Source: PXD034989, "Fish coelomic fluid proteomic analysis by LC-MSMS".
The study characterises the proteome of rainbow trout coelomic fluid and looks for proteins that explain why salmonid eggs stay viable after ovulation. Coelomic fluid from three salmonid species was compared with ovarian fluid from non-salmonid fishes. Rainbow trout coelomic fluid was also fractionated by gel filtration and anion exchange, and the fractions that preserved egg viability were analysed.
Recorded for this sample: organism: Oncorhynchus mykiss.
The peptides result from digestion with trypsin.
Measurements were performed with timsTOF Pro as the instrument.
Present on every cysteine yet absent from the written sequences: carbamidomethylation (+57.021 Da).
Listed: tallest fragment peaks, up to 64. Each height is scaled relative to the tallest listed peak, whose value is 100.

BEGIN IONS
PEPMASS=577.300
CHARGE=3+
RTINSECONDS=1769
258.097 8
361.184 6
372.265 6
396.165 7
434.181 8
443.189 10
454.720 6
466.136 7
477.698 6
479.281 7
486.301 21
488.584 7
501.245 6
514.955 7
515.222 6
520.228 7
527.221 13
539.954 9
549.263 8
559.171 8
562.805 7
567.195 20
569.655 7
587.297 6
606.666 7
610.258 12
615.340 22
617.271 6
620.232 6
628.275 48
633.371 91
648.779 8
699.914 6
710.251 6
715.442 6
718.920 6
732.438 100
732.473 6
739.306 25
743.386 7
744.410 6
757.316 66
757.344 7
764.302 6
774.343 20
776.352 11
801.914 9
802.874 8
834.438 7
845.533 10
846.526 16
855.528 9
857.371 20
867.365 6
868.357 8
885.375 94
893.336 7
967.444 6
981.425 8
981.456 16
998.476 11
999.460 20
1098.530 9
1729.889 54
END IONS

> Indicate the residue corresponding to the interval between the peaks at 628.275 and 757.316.
The gap equals 129.041 and corresponds to glutamate (E), which has a residue mass of 129.043.

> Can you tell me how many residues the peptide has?
Residue count: 14.

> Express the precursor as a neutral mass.
M = (m/z − 1.00728) × 3 = 1728.878 Da.

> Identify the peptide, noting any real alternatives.
[+42.0106]-AEHFTEQIVFNKPK
Estimated confidence: 0.99
Competing matches: none in contention

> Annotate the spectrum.
* 732.438 = y6
* 885.375 = b7
* 633.371 = y5
* 757.316 = b6
* 1729.889 = prec
* 628.275 = b5
* 739.306 = b6-H2O
* 486.301 = y4
* 527.221 = b4
* 610.258 = b5-H2O
* 998.476 = b8
* 443.189 = b7(2+)
* 845.533 = y7
* 434.181 = b7-H2O(2+)
* 549.263 = b9(2+)
* 868.357 = b7-NH3
* 981.425 = b8-NH3
* 372.265 = y3
* 515.222 = int EHFT
* 744.410 = y12(2+)
* 867.365 = b7-H2O